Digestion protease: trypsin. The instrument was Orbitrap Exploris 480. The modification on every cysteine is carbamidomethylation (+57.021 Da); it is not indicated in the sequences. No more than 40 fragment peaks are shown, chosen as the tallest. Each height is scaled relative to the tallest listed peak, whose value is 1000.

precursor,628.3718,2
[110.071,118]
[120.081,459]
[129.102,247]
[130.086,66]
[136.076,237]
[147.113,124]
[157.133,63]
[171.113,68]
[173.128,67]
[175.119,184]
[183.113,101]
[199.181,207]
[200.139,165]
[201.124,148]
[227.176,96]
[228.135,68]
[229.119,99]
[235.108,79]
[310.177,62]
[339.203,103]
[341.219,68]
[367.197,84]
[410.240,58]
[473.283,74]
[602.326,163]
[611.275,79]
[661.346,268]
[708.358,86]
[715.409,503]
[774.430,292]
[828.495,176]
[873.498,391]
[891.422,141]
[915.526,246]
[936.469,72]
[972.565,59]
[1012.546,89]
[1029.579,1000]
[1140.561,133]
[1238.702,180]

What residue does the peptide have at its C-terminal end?
It is arginine (R).

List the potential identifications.
1) LLNSIIEQAVR (99%)

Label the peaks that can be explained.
{"175.119": "y1", "473.283": "y4", "602.326": "y5", "715.409": "y6", "828.495": "y7", "915.526": "y8", "1029.579": "y9", "227.176": "b2", "341.219": "b3", "1012.546": "y9-NH3", "410.240": "b4-H2O", "199.181": "a2", "171.113": "internal AV", "173.128": "internal SI-CO", "183.113": "internal SI-H2O", "200.139": "internal LN-CO", "201.124": "internal SI", "228.135": "internal LN"}

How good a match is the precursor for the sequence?
Expected m/z 628.3721; deviation -0.4 ppm.

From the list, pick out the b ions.
b2 and b3.

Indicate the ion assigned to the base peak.
It is y9 at m/z 1029.579: the last 9 residues (NSIIEQAVR), charge 1+.

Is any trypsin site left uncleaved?
No, none.